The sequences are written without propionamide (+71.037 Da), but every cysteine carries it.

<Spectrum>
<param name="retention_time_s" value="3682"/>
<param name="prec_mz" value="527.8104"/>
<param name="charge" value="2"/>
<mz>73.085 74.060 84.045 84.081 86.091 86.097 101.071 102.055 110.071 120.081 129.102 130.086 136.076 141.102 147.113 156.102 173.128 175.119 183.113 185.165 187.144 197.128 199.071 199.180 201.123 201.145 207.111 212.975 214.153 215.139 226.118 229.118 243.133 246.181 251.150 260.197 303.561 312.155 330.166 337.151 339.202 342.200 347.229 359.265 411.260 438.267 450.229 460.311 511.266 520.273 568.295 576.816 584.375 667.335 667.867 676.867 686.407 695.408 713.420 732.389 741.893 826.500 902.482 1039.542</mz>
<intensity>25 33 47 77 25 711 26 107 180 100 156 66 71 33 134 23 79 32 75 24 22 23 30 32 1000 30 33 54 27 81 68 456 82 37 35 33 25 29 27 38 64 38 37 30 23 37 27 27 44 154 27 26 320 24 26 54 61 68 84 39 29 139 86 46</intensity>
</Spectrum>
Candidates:
* DLLEPQIVK - 99%
PTMs: none
Calculated mass: 1053.6070 Da
Mass error: -0.7 ppm
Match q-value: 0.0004
Protein match: Nuclear pore complex protein Nup98-Nup96 (NUP98, E1BCV4)
Position in protein: 1241-1249
Neutral mass: 1053.606 Da
Residues whose order the peaks leave open: D1-L2
Explained peaks:
  84.045 imm E-H2O
  84.081 imm K-NH3
  86.097 imm L/I
  101.071 imm Q
  102.055 imm E
  129.102 y1-H2O
  130.086 y1-NH3
  147.113 y1
  201.123 a2
  215.139 int. LE-CO
  226.118 int. PQ
  229.118 b2
  243.133 int. LE
  246.181 y2
  339.202 int. PQI
  342.200 b3
  359.265 y3
  438.267 int. PQIV
  568.295 b5
  584.375 y5
  695.408 y6-H2O
  713.420 y6
  826.500 y7
Likely also present: VESIIHSEPELSLK [z=3] - y2 260.197, y3 347.229, y4 460.311, y6 686.407, y8 902.482, y9 1039.542

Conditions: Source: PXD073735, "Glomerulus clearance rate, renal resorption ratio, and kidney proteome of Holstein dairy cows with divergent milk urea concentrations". Organism of origin: Bos taurus. Experimental condition: strain: German Holstein; material: kidney cortex and medulla; medium: total mixed ration, 15% crude protein. The digesting enzyme was trypsin. The instrument used was Q Exactive HF.